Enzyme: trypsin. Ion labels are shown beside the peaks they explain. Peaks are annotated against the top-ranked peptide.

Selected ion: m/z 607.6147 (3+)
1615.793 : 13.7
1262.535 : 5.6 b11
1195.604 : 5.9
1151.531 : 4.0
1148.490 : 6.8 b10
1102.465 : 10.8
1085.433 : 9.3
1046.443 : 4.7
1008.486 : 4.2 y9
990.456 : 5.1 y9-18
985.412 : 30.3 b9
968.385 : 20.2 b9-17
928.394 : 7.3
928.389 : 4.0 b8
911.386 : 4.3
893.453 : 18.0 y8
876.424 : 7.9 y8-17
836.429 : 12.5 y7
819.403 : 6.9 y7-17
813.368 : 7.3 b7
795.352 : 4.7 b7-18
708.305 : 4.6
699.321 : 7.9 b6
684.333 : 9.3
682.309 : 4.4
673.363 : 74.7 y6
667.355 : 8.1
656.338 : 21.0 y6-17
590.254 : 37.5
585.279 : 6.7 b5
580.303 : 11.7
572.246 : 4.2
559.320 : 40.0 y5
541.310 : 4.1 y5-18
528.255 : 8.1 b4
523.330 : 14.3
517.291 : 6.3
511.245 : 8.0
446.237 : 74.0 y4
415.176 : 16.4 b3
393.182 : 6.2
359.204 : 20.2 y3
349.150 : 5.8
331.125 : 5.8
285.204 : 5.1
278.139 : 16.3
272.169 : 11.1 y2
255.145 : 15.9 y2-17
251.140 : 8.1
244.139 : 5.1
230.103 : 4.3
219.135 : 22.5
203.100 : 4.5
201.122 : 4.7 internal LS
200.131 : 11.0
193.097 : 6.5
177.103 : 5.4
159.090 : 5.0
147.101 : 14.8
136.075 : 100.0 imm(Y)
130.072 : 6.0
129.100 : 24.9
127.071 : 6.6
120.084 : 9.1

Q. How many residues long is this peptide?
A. A total of 16 residues.

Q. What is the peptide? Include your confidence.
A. YNHLGNNDGYNLSSPR [0.99]

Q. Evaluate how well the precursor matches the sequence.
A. The error is -0.8 ppm relative to the theoretical m/z of 607.6152.

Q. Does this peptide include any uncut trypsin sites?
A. Missed cleavages: none.

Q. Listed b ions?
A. b3, b4, b5, b6, b7, b8, b9, b10 and b11.

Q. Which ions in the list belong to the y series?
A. y2, y3, y4, y5, y6, y7, y8 and y9.